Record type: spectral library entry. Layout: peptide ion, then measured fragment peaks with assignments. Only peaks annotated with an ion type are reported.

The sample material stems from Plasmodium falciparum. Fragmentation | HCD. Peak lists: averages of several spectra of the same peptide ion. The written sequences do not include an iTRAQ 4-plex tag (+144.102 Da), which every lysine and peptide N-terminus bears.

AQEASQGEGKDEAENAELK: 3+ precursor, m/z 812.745
145.108 166 whole tag
291.214 656 y1
344.203 93 b2
404.299 999 y2
445.251 106 a3
473.248 617 b3
515.333 138 y3-H2O
533.342 205 y3
544.283 621 b4
604.379 284 y4
613.306 185 b5-H2O
631.317 240 b5
637.831 271 b10(2+)
695.347 501 b11(2+)
741.369 102 b6-H2O
746.398 306 y11(2+)
759.868 124 b12(2+)
795.386 108 b13(2+)
807.073 647 parent-NH3(3+)
839.429 172 y13(2+)
847.471 87 y6
859.907 114 b14(2+)
945.435 91 b8
946.979 250 y15(2+)
982.498 181 y16(2+)
1047.011 79 y17(2+)
1047.525 133 y17(2+)+i
Estimated confidence: almost certain

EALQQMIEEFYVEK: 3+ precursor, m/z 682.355
101.071 112 imm. Q
102.055 100 imm. E
104.053 219 imm. M
136.076 579 imm. Y
145.109 148 whole tag
243.135 131 int(IE)
259.094 173 int(EE)
291.216 999 y1
345.190 179 b2
402.249 280 y2-H2O
420.259 668 y2
430.280 103 a3
458.275 430 b3
519.328 561 y3
586.334 505 b4
714.394 912 b5
829.464 166 y5
845.435 434 b6
958.514 193 b7
1087.554 175 b8
Estimated confidence: almost certain

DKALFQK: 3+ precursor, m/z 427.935
145.109 334 whole tag
260.136 260 b1
266.670 187 b2(2+)
291.215 999 y1
302.189 270 b3(2+)
358.731 193 b4(2+)
401.264 176 y2-H2O
402.247 679 y2-NH3
422.259 100 parent-NH3(3+)
432.265 61 b5(2+)
496.297 62 b6(2+)
511.833 340 y6(2+)
566.342 518 y3
575.376 51 a3
603.370 161 b3
679.427 77 y4
716.453 102 b4
750.465 62 y5
Estimated confidence: almost certain

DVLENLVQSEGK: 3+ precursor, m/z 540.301
145.109 156 whole tag
226.083 53 int(EN-H2O)
228.135 69 int(NL)
230.139 51 y3-H2O(2+)
244.094 43 int(EN)
260.138 211 b1
291.216 447 y1
331.212 107 a2
337.685 193 y5-H2O(2+)
348.238 879 y2
359.207 385 b2
444.297 153 a3
459.272 144 y3-H2O
472.292 388 b3
477.282 201 y3
564.315 483 y4
601.336 435 b4
674.363 146 y5-H2O
675.348 339 y5-NH3
687.384 72 a5
692.374 228 y5
698.354 40 b5-NH3
715.379 999 b5
791.444 48 y6
800.469 58 a6
828.464 317 b6
Estimated confidence: almost certain

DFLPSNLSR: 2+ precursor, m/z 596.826
145.108 154 whole tag
175.118 70 y1
260.136 139 b1
407.204 145 b2
492.294 169 a3
520.289 208 b3
576.307 85 y5
655.351 52 y6-H2O
656.340 62 y6-NH3
673.363 999 y6
786.449 115 y7
933.516 166 y8
Estimated confidence: almost certain

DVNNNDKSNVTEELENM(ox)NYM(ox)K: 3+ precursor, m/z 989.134
260.134 105 b1
291.214 236 y1
438.248 91 y2
544.773 72 b7(2+)
645.315 218 b9(2+)
694.851 436 b10(2+)
745.369 168 b11(2+)
798.391 80 y5-CH4SO
809.897 297 b12(2+)
816.352 189 b6
862.384 76 y5
874.416 793 b13(2+)
912.431 165 y6-CH4SO
930.956 390 b14(2+)
967.797 999 parent-CH4SO(3+)
976.430 274 y6
983.129 278 parent-H2O(3+)
983.457 737 parent-NH3(3+)
995.479 239 b15(2+)
995.977 330 b15(2+)+i
1041.471 157 y7-CH4SO
1052.495 140 b16(2+)
1075.511 138 y15(2+)
1218.562 85 y8
Estimated confidence: almost certain